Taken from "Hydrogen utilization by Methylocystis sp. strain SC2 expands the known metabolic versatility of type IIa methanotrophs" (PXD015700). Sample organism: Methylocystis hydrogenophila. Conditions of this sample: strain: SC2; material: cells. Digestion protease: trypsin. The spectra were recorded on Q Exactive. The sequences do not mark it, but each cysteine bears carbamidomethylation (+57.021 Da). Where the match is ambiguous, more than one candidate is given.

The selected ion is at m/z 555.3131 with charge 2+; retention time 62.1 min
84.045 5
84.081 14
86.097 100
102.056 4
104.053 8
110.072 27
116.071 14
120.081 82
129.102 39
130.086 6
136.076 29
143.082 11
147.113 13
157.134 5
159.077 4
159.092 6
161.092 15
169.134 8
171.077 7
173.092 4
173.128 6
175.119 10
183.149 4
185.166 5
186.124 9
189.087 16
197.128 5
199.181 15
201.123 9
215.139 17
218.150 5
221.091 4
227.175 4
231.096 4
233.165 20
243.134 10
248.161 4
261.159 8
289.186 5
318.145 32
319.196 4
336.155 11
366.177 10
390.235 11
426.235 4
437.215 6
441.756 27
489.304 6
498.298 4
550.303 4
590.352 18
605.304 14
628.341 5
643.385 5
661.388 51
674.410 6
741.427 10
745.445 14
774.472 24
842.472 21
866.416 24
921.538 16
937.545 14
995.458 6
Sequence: STFLATVTAAK - 99%
Modifications: none
Formula: C50H84N12O16
Precursor mass error: -1.1 ppm
Intensity explained: 58%
Backbone bonds with an ion: 9 of 10
Protein match: GTPase Obg (obgE, A0ABX6EN74)
Position in protein: 173-183
Measured neutral mass: 1108.612 Da
Order not shown by the fragments: S1-T2
What each peak is: 86.097: L/I immonium; 120.081: F immonium; 661.388: y7; 129.102: y1-H2O; 318.145: b3-H2O; 774.472: y8; 233.165: internal-FL-CO; 590.352: y6; 921.538: y9; 189.087: b2; 161.092: a2; 84.081: K-NH3 immonium; 147.113: y1; 390.235: y4; 336.155: b3; 143.082: internal-AA; 201.123: y2-NH3; 261.159: internal-FL; 171.077: b2-H2O; 130.086: y1-NH3; 489.304: y5; 218.150: y2; 289.186: y3; 173.092: internal-AT